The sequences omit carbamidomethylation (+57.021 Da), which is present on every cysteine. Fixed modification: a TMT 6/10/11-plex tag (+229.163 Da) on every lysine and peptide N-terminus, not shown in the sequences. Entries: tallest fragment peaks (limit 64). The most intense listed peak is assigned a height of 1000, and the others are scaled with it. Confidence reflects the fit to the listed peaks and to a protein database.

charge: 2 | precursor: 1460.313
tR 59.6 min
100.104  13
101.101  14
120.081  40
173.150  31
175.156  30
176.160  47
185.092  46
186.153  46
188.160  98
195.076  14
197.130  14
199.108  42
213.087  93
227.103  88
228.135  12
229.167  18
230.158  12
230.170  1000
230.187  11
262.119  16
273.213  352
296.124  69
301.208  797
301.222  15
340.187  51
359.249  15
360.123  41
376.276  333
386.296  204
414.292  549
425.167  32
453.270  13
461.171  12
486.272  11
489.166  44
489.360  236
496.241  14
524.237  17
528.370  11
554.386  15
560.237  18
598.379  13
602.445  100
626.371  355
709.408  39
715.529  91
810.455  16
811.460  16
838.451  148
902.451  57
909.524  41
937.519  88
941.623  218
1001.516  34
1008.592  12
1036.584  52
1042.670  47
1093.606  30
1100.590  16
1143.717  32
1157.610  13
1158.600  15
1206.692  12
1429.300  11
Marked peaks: imm(F) (120.08); internal-PD-CO (185.09); internal-TP (199.11); internal-PD (213.09); internal-PE (227.10); internal-LN (228.14); tag ion (230.17); internal-NF (262.12); a1 (273.21); b1 (301.21); internal-PEL (340.19); y1-NH3 (359.25); internal-PDM[+15.9949] (360.12); y1 (376.28); a2 (386.30); b2 (414.29); internal-PELL (453.27); internal-PDM[+15.9949]E (489.17); y2 (489.36); a4 (598.38); y3 (602.45); b4 (626.37); b5-CH4SO (709.41); y4 (715.53); b6-CH4SO (838.45); b6 (902.45); b7-CH4SO (937.52); y6 (941.62); b7 (1001.52); b8-CH4SO (1036.58); y7 (1042.67); b9-CH4SO (1093.61); b8 (1100.59); y8 (1143.72); b9 (1157.61); b10-CH4SO (1206.69)
Leading candidate: ALPDM[+15.9949]EVVGLNFSSATTPELLLK
Conf.: firm, 99%
Explained intensity: 89% | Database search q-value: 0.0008 | Protein's organism: Mus musculus | Measured neutral mass: 2918.611 Da | Residues whose order the peaks leave open: P3-D4, M5-E6, L10-A15, P18-E19

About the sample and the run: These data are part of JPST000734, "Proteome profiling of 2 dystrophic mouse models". The biological material was derived from Mus musculus. Proteome profiling of tibialis anterior muscle from wild-type C57BL/6 mice and two dystrophin-deficient Duchenne muscular dystrophy models (mdx and mdx52) at three ages, with three mice per group. Each age was analysed as one TMT10 set containing all three genotypes, then fractionated by peptide isoelectric focusing. Recorded for this sample: strain: C57BL/6 background; material: tibialis anterior muscle; health: mixed: healthy and Duchenne muscular dystrophy models; time: 80 weeks of age; multiplexed genotypes: wild type, mdx, mdx52 (3 mice each); fraction: IEF fraction 25. Digest: trypsin. The mass spectrometer used was Q Exactive, with HCD as the fragmentation method.